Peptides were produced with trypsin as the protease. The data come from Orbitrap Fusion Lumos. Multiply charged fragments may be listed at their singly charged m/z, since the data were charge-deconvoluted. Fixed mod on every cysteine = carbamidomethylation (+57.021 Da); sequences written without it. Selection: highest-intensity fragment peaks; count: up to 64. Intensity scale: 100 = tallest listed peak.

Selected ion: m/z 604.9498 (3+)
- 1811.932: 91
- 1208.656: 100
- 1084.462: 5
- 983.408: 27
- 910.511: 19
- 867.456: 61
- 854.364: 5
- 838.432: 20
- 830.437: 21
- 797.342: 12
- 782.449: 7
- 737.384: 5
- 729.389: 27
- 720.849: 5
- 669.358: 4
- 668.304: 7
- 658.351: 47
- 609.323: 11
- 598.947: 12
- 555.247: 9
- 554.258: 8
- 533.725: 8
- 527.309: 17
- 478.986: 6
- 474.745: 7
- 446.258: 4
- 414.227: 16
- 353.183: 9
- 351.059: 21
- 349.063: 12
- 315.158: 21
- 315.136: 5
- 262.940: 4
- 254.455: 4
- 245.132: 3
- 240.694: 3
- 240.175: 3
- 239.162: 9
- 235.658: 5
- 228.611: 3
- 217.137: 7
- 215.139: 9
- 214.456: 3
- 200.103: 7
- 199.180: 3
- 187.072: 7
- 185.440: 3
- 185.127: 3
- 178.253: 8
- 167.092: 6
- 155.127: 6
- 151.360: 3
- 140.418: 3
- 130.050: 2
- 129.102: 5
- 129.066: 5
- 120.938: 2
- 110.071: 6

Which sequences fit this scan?
1. SSEHINEGETAMLVCK[Label:13C(6)15N(2)]	99%

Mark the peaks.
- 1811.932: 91 n/a
- 1208.656: 100 n/a
- 1084.462: 5 b10
- 983.408: 27 b9
- 910.511: 19 n/a
- 867.456: 61 n/a
- 854.364: 5 b8
- 838.432: 20 n/a
- 830.437: 21 y7
- 797.342: 12 b7
- 782.449: 7 n/a
- 737.384: 5 n/a
- 729.389: 27 y6
- 720.849: 5 n/a
- 669.358: 4 n/a
- 668.304: 7 b6
- 658.351: 47 y5
- 609.323: 11 n/a
- 598.947: 12 p-18^3
- 555.247: 9 n/a
- 554.258: 8 b5
- 533.725: 8 b10-18^2
- 527.309: 17 y4
- 478.986: 6 n/a
- 474.745: 7 n/a
- 446.258: 4 n/a
- 414.227: 16 y3
- 353.183: 9 n/a
- 351.059: 21 n/a
- 349.063: 12 n/a
- 315.158: 21 y2
- 315.136: 5 n/a
- 262.940: 4 n/a
- 254.455: 4 n/a
- 245.132: 3 n/a
- 240.694: 3 n/a
- 240.175: 3 n/a
- 239.162: 9 n/a
- 235.658: 5 n/a
- 228.611: 3 n/a
- 217.137: 7 n/a
- 215.139: 9 n/a
- 214.456: 3 n/a
- 200.103: 7 n/a
- 199.180: 3 n/a
- 187.072: 7 n/a
- 185.440: 3 n/a
- 185.127: 3 n/a
- 178.253: 8 n/a
- 167.092: 6 n/a
- 155.127: 6 y1
- 151.360: 3 n/a
- 140.418: 3 n/a
- 130.050: 2 n/a
- 129.102: 5 n/a
- 129.066: 5 n/a
- 120.938: 2 n/a
- 110.071: 6 immonium H

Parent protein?
Basigin (BSG, P35613), residues 228 to 243.

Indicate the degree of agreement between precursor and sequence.
The expected m/z is 604.9497, making the error +0.1 ppm.

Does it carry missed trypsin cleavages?
There are none.

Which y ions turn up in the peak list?
y1, y2, y3, y4, y5, y6 and y7.